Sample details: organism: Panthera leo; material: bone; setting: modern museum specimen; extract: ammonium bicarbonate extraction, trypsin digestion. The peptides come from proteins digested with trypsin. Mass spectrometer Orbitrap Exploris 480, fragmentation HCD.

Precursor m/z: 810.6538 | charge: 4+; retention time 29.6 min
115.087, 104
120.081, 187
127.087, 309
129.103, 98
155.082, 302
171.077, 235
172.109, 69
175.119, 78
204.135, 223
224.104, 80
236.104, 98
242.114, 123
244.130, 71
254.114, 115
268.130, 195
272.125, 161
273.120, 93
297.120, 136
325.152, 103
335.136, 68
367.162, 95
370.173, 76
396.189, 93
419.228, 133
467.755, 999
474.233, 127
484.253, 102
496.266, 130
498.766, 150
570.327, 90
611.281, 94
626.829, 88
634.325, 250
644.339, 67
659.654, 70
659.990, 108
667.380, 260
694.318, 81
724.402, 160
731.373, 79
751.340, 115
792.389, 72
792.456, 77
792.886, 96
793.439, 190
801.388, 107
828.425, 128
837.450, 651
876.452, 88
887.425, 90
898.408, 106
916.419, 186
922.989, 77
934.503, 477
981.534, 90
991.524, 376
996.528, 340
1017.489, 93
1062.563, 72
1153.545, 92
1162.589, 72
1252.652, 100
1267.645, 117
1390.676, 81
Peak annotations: 204.135 y2; 570.327 y6; 667.380 y7; 724.402 y8; 837.450 y9; 419.228 y9 2+; 934.503 y10; 467.755 y10 2+; 991.524 y11; 496.266 y11 2+; 1062.563 y12; 273.120 b4; 1153.545 b28 2+; 129.103 y1-H2O; 242.114 int. P[+15.9949]GA; 268.130 int. GPP[+15.9949]; 325.152 int. GPP[+15.9949]G; 396.189 int. PGPSG; 120.081 imm F
Best hit: GSAGSP[+15.9949]GATGFPGAAGRVGPPGPSGNAGPP[+15.9949]GPP[+15.9949]GPVGK (outside chance, 15%); or GSAGSPGATGFP[+15.9949]GAAGRVGPPGPSGNAGPP[+15.9949]GPP[+15.9949]GPVGK (outside chance, 10%); or GSAGSPGATGFPGAAGRVGPP[+15.9949]GPSGNAGPP[+15.9949]GPP[+15.9949]GPVGK (outside chance, 10%)
The peaks do not settle the modification site.